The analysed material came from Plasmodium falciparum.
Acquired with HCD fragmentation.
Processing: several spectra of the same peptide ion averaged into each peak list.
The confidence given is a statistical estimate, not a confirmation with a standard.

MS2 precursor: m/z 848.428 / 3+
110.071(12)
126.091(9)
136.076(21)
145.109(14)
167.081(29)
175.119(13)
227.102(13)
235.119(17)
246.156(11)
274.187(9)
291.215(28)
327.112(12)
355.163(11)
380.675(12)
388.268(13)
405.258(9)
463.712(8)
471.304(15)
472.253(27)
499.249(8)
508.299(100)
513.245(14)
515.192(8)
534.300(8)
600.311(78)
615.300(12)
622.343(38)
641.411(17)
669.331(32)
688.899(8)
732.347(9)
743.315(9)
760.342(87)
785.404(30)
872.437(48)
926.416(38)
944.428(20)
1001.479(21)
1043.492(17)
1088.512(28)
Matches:
1) [+144.1021]-TPEQC[+57.0215]PSVVSLLSESYNPHVR [very strong]
PTMs: an iTRAQ 4-plex tag on the N-terminus and carbamidomethylation on C5; Molecular formula: C107[13C]3H175N30[15N]O36S; Calculated mass: 2542.2608 Da; Explained intensity: 74%; Bonds covered: 14 of 20
Matched peaks: [(110.071, "immonium H"), (136.076, "immonium Y"), (145.109, "cleaved tag"), (175.119, "y1"), (227.102, "int(PE)"), (235.119, "int(PH)"), (246.156, "b1"), (274.187, "y2"), (355.163, "int(PEQ)"), (472.253, "b3"), (508.299, "y4"), (515.192, "int(PEQC[+57.0215])"), (600.311, "b4"), (622.343, "y5"), (732.347, "a5"), (743.315, "b5-NH3"), (760.342, "b5"), (785.404, "y6"), (872.437, "y7"), (926.416, "b7-H2O"), (944.428, "b7"), (1001.479, "y8"), (1043.492, "b8"), (1088.512, "y9")]